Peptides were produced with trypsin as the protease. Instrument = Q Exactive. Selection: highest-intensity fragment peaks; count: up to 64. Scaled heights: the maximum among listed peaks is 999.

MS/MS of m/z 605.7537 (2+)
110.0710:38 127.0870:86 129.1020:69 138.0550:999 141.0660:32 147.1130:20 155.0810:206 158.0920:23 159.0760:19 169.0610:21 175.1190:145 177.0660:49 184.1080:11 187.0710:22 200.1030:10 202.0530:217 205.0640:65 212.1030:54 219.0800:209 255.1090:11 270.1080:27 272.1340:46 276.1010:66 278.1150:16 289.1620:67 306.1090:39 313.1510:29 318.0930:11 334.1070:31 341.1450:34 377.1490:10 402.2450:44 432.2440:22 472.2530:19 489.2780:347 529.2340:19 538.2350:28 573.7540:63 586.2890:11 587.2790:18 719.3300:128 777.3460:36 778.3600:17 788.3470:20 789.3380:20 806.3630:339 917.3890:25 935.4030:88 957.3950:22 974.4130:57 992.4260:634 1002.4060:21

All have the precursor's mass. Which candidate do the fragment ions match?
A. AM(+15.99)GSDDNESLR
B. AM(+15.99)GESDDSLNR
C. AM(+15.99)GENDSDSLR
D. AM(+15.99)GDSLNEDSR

Option B. The matched b and y ions number 5 for A, 10 for B, 6 for C and 5 for D.

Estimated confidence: 99%
Matched peaks: 992.4260 y9, 489.2780 y4, 806.3630 y7, 219.0800 b2, 155.0810 b2-CH4SO, 175.1190 y1, 719.3300 y6, 935.4030 y8, 289.1620 y2, 276.1010 b3, 205.0640 internal M(+15.99)G, 573.7540 precursor-CH4SO++, 974.4130 y9-H2O, 212.1030 b3-CH4SO, 272.1340 y2-NH3, 402.2450 y3, 341.1450 b4-CH4SO, 334.1070 internal M(+15.99)GE, 917.3890 y8-H2O, 158.0920 y1-NH3, 187.0710 internal GE, 169.0610 internal GE-H2O, 788.3470 y7-H2O, 789.3380 y7-NH3, 472.2530 y4-NH3, 159.0760 internal GE-CO, 587.2790 y5-NH3, 318.0930 internal SDD, 586.2890 y5-H2O